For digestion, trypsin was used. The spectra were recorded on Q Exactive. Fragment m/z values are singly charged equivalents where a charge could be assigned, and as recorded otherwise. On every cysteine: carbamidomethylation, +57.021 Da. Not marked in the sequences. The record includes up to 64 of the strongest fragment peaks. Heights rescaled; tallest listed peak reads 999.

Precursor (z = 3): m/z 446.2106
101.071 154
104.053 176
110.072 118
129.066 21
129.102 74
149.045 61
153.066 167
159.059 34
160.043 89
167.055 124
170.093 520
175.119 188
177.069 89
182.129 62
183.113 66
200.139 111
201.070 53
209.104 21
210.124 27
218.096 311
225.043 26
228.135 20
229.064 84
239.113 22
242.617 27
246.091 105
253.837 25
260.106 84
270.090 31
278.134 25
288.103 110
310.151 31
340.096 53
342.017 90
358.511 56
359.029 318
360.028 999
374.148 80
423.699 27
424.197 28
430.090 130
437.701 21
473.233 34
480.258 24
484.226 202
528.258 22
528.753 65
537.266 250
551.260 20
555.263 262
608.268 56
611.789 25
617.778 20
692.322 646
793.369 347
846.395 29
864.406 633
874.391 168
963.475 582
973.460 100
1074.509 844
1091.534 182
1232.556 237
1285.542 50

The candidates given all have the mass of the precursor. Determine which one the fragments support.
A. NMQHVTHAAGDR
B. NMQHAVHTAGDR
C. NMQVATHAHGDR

Candidate C. Tally of matched b and y ions: 6 for A, 6 for B and 13 for C.

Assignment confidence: secure
Identified fragments:
101.07 → immonium Q
104.05 → immonium M
110.07 → immonium H
175.12 → y1
200.14 → int QV-CO
209.10 → int HA
218.10 → a2
228.14 → int QV
229.06 → b2-NH3
239.11 → int TH
242.62 → y4++
246.09 → b2
260.11 → int MQ
278.13 → y5++
310.15 → int ATH
374.15 → b3
423.70 → y8-H2O++
424.20 → y8-NH3++
473.23 → y9-H2O++
484.23 → y4
537.27 → y10-H2O++
555.26 → y5
611.79 → y11++
692.32 → y6
793.37 → y7
846.40 → y8-H2O
864.41 → y8
963.48 → y9
1074.51 → y10-NH3
1091.53 → y10